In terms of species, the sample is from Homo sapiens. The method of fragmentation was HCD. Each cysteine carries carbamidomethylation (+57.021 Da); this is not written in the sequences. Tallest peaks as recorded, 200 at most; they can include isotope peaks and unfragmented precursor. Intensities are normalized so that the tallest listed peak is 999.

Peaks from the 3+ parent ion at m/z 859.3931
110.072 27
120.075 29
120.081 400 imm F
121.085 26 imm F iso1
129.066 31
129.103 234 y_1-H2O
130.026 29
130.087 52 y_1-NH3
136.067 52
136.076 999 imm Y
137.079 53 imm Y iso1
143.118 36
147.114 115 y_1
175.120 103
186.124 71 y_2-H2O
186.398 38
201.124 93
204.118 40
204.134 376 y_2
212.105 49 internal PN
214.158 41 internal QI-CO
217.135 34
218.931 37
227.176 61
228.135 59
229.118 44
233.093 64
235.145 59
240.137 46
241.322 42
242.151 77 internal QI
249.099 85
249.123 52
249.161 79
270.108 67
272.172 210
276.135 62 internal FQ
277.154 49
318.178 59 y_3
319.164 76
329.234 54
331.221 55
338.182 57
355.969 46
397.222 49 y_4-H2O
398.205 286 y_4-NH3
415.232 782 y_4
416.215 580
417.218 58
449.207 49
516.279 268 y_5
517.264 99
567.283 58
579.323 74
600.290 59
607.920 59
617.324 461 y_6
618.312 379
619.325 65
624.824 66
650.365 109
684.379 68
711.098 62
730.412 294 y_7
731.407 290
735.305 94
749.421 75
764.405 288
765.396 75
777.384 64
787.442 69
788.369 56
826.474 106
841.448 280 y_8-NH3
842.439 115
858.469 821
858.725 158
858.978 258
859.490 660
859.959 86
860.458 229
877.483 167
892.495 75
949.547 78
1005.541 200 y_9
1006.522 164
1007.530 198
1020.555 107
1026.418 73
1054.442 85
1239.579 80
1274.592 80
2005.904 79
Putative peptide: VM(+15.99)AVDCEDRRYCFQITTPNGK (fairly high)
Mods: oxidation on M2 | Precursor mass error: -1.7 ppm | Explained intensity: 39% | Bond coverage: 8 of 20 | Protein match: DCC-interacting protein 13-beta (APPL2, Q8NEU8) | Species: Homo sapiens | Measured neutral mass: 2575.157 Da